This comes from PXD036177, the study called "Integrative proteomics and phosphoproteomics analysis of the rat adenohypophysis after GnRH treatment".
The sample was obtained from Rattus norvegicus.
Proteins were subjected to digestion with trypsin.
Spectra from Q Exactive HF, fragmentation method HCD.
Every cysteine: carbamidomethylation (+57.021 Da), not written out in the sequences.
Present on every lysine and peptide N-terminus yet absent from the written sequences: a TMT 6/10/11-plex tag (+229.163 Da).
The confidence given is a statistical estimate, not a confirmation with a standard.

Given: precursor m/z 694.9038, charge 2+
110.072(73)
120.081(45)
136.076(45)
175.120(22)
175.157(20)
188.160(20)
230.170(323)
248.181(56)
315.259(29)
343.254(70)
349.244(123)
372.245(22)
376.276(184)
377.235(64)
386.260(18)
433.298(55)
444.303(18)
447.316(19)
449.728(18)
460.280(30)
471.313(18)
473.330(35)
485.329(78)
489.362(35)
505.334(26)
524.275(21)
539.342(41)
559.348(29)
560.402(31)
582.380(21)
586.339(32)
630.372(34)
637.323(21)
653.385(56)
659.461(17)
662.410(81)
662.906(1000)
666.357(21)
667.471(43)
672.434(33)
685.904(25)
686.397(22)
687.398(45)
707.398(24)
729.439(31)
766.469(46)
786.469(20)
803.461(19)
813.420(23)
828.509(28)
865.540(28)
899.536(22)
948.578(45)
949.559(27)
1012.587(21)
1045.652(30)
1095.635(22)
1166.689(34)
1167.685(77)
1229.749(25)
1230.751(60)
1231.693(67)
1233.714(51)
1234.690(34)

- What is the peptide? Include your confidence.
  1. FM[+15.9949]VLNYK (0.99)

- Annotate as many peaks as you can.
  imm(F) (120.081), imm(Y) (136.076), intact tag (230.170), a1 (349.244), y1 (376.276), b1 (377.235), b2-CH4SO (460.280), b2 (524.275), y2 (539.342), b3-CH4SO (559.348), y3 (653.385), precursor-CH4SO++ (662.906), b4-CH4SO (672.434), precursor-H2O++ (685.904), precursor-NH3++ (686.397), y4 (766.469), b5-CH4SO (786.469), y5 (865.540), y6-CH4SO (948.578), y6 (1012.587)

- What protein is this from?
  Prostaglandin reductase 2 (Ptgr2, Q5BK81), residues 287 to 293 (other genes whose proteins hold it: 1).

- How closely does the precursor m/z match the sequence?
  Theory gives m/z 694.9042; the error is then -0.6 ppm.

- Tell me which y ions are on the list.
  y1, y2, y3, y4, y5 and y6.